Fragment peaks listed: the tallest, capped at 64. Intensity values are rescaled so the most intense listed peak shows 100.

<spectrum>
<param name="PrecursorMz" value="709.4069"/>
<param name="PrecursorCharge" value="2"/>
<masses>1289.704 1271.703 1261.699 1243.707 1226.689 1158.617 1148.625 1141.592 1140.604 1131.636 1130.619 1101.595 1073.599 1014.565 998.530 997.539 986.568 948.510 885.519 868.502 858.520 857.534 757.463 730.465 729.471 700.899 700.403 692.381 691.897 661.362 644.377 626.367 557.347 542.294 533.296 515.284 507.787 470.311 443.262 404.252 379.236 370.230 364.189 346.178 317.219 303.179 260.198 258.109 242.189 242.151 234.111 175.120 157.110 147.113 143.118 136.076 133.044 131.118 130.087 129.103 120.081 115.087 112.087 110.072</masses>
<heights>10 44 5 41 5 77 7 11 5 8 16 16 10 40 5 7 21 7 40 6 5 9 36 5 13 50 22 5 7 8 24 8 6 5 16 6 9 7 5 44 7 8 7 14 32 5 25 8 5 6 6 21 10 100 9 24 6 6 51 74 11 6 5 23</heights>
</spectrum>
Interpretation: RLTVSSLQESGLK
Probability: 0.99
Other possibilities: nothing close
Molecular formula: C60H108N18O21
Calculated mass: 1416.7936 Da
Share of listed intensity explained: 82%
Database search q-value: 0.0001
Protein: Filamin-A (FLNA, P21333)
Residues: 2334-2346
Organism: Homo sapiens
Interpreted peaks: 147.113 (y(1)), 1158.617 (b(11)), 129.103 (y(1)-H2O), 130.087 (y(1)-NH3), 700.899 (precursor-NH3++), 1271.703 (b(12)), 404.252 (y(4)), 1243.707 (y(12)-H2O), 1014.565 (b(9)), 885.519 (b(8)), 757.463 (b(7)), 317.219 (y(3)), 260.198 (y(2)), 644.377 (b(6)), 700.403 (precursor-H2O++), 986.568 (a(9)), 1130.619 (y(11)-H2O), 533.296 (y(5)), 1101.595 (b(10)), 729.471 (a(7)), 1141.592 (b(11)-NH3), 1073.599 (a(10)), 507.787 (b(9)++), 626.367 (b(6)-H2O), 370.230 (b(7)-H2O++), 661.362 (y(6)), 258.109 (internal-QE), 1148.625 (y(11)), 470.311 (b(4)), 948.510 (y(9)), 997.539 (b(9)-NH3), 379.236 (b(7)++), 242.151 (internal-LQ), 868.502 (b(8)-NH3), 557.347 (b(5)), 515.284 (y(5)-H2O), 1261.699 (y(12)), 112.087 (imm R-NH3), 443.262 (b(8)++), 242.189 (y(2)-H2O), 1140.604 (b(11)-H2O), 542.294 (b(10)-H2O++)

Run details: Organism(s): Homo sapiens. Conditions of this sample: material: integrin adhesion complexes from keratinocytes; time: 72 h culture; extract: DTBP-crosslinked integrin adhesion complex isolation, in-gel trypsin digestion. Proteins were subjected to digestion with trypsin. Analysis was carried out on Q Exactive HF.